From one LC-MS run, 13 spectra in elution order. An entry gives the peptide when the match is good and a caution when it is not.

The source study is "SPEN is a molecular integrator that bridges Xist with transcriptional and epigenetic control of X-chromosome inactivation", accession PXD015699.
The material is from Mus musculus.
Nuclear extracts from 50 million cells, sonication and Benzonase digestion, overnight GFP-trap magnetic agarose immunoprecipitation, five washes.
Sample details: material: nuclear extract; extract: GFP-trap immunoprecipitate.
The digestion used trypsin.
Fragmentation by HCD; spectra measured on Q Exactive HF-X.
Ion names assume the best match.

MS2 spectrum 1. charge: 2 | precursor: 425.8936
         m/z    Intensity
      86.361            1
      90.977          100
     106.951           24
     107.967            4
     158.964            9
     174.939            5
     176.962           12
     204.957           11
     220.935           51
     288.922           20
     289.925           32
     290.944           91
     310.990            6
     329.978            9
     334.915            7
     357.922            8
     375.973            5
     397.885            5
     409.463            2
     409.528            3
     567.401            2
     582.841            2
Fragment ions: -
Peptide call: unassigned

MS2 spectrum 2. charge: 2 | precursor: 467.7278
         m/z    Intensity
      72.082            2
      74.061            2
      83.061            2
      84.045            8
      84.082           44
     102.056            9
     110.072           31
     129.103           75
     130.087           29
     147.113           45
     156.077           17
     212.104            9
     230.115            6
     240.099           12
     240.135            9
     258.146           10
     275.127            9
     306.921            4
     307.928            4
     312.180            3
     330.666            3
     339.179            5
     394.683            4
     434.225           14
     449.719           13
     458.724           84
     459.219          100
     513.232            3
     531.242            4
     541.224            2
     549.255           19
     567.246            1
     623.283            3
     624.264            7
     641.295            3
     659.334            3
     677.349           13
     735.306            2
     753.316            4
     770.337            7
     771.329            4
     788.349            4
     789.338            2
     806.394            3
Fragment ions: y1 +K (147.113); y4 +GTE (434.225); y5 +D (549.255); y6 +K (677.349); y6++ (339.179); y7 +E (806.394); b7 (788.349); y1-H2O (129.103); y1-NH3 (130.087); y2-H2O (258.146); y5-H2O (531.242); y6-H2O (659.334); y6-NH3++ (330.666); b2-H2O (240.099); b5-NH3 (541.224); b6-H2O (641.295); b7-H2O (770.337); a2 (230.115); precursor-H2O++ (458.724); precursor-NH3++ (459.219); Imm-T (74.061); Imm-E-H2O (84.045); Imm-K-NH3 (84.082); Imm-E (102.056)
Peptide call: QEKDGTEK
Reliability: 95%
Calculated mass: 933.4403 Da
Error: +0.8 ppm
Backbone bonds with an ion: 5 of 7

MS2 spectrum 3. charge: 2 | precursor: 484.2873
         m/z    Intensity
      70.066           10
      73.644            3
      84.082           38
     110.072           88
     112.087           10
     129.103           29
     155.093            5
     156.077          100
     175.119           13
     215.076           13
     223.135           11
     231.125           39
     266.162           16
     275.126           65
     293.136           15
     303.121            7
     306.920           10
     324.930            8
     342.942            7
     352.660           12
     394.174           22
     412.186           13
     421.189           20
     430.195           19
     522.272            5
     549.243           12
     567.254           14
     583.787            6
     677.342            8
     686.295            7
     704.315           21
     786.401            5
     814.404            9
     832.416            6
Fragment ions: -
Peptide call: no confident match

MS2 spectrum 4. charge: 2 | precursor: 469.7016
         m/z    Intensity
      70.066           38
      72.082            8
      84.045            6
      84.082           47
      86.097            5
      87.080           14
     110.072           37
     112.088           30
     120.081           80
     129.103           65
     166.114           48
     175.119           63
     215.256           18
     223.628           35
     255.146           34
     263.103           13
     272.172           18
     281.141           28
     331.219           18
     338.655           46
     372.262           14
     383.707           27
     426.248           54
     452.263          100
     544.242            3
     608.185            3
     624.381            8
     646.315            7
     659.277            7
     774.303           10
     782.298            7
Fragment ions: y1 +R (175.119); y2 +R (331.219); y4++ +DD (281.141); y5++ +D (338.655); b2 +FD (263.103); b5 +DDD (608.185); y4-NH3 (544.242); y5-NH3 (659.277); y6-NH3 (774.303); Imm-R-NH3 (112.088); Imm-F (120.081)
Peptide call: FDDDDRR
Reliability: 70%

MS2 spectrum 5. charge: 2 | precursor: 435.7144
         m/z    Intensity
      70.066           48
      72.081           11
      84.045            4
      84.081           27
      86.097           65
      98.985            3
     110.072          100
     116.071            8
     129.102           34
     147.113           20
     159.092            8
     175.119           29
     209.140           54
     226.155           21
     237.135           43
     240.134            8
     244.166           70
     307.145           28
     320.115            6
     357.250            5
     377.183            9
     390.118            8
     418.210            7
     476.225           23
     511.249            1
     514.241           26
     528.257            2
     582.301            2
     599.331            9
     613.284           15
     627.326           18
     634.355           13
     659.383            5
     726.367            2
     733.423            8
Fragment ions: y1 +R (175.119); y3 +WD (476.225); y4 +H (613.284); y4++ (307.145); y5 +L (726.367); b3-H2O (240.134); Imm-L/I (86.097); Imm-H (110.072); Imm-W (159.092)
Peptide call: GSLHWDR
Reliability: 65%
Probable second peptide in the scan: HVYNLPK (2+), giving y1 (147.113); b2 (237.135); y2 (244.166); y3 (357.250); b4 (514.241); b5 (627.326); y5 (634.355); y6 (733.423)

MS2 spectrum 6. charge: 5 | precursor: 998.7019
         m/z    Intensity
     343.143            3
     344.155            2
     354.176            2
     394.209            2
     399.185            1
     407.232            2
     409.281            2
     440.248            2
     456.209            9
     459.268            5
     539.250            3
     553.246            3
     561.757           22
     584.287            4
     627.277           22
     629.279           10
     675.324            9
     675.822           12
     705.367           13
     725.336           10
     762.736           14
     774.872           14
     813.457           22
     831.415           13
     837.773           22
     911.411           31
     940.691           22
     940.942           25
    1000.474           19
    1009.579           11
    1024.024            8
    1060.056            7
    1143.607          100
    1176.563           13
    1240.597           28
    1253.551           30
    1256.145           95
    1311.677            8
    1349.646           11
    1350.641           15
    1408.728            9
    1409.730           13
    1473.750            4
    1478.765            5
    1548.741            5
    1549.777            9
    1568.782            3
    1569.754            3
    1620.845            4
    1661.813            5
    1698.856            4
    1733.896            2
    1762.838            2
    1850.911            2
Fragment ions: -
Peptide call: not identified

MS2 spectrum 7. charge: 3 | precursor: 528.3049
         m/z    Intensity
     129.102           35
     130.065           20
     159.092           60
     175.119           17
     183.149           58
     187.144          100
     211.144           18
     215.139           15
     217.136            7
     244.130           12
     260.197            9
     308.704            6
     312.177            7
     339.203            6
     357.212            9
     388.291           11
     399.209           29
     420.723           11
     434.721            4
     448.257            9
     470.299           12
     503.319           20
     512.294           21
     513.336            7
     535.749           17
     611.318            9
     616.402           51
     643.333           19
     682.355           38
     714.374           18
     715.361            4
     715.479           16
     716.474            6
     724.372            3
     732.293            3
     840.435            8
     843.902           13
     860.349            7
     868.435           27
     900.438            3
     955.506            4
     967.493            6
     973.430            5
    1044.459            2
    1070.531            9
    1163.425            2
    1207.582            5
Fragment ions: -
Peptide call: no confident match

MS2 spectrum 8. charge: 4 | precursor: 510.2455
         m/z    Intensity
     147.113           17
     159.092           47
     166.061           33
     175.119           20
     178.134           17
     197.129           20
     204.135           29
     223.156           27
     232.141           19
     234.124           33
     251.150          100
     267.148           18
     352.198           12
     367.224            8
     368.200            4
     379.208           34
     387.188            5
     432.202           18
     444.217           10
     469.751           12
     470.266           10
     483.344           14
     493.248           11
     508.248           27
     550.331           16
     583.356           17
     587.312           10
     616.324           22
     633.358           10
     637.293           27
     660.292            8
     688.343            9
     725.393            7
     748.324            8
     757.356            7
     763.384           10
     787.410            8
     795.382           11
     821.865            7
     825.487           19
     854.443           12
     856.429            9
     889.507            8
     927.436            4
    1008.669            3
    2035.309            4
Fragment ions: -
Peptide call: no confident match

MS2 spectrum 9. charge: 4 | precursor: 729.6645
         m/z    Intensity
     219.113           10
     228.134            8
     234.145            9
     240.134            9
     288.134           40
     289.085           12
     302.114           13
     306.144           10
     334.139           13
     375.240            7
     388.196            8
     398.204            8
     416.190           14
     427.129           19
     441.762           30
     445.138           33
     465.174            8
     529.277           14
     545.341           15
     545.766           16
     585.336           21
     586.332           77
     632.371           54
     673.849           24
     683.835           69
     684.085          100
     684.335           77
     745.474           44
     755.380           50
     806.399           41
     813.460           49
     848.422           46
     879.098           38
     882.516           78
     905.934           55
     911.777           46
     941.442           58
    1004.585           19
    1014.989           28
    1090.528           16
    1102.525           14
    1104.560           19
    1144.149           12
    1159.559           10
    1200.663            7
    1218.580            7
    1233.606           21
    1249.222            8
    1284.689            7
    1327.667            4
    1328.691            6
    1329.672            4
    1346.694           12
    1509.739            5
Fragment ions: -
Peptide call: unidentified

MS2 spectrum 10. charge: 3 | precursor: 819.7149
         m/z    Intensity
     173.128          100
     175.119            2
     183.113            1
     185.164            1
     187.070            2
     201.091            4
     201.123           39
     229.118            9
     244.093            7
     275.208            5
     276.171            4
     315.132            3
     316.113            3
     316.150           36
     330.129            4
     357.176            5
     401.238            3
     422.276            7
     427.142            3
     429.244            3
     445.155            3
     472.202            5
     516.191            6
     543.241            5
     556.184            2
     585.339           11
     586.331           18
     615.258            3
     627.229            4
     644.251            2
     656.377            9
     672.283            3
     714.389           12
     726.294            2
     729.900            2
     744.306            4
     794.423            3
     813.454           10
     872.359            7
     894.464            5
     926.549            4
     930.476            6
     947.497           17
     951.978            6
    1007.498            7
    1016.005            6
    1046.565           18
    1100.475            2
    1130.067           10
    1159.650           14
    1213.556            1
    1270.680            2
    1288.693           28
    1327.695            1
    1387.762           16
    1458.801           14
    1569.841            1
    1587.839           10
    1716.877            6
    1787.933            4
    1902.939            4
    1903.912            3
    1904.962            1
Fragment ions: -
Peptide call: no peptide assigned
Part of the spectrum fits: TVDLQDAEEAVELVQYAYFKK (3+), giving b2 (201.123); y2 (275.208); b3 (316.150); y3 (422.276); y4 (585.339); y5 (656.377); y7 (947.497); y8 (1046.565); y9 (1159.650); y10 (1288.693); y11 (1387.762); y12 (1458.801); y13 (1587.839); y14 (1716.877); y16 (1902.939)

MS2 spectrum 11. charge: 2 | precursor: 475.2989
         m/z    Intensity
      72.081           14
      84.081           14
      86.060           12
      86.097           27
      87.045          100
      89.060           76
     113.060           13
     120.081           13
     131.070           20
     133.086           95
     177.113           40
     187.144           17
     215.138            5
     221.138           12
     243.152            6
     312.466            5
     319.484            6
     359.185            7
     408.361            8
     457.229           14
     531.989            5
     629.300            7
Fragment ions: -
Peptide call: unidentified

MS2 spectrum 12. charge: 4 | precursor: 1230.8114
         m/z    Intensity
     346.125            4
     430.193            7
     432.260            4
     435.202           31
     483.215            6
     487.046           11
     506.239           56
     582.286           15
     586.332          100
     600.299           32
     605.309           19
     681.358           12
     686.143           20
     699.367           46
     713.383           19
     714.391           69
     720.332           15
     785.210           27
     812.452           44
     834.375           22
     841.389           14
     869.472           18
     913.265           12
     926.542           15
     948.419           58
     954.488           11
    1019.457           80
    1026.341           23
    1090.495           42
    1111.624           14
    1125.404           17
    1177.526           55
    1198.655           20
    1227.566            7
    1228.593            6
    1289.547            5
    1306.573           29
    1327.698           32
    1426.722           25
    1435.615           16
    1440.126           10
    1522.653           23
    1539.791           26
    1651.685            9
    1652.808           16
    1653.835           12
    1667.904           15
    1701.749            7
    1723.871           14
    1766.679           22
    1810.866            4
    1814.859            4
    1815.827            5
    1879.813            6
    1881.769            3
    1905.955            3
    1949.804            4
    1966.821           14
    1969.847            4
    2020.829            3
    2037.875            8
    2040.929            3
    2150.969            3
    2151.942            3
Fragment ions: y17++ (1090.495); b7++ (430.193); b29++ (1815.827); y4-NH3 (506.239); b7-H2O (841.389); b12-H2O (1435.615); b13-H2O (1522.653)
Peptide call: [+42.0106]-MASNWRASASWYSHPVYARYWQHYHHAMLWMQGHQNAYR
Reliability: 30%

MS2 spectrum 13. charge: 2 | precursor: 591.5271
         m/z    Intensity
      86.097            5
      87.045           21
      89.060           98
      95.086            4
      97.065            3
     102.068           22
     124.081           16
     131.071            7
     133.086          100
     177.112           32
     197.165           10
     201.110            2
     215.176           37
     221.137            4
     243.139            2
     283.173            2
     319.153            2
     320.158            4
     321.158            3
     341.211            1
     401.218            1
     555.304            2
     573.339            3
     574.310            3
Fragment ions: -
Peptide call: none found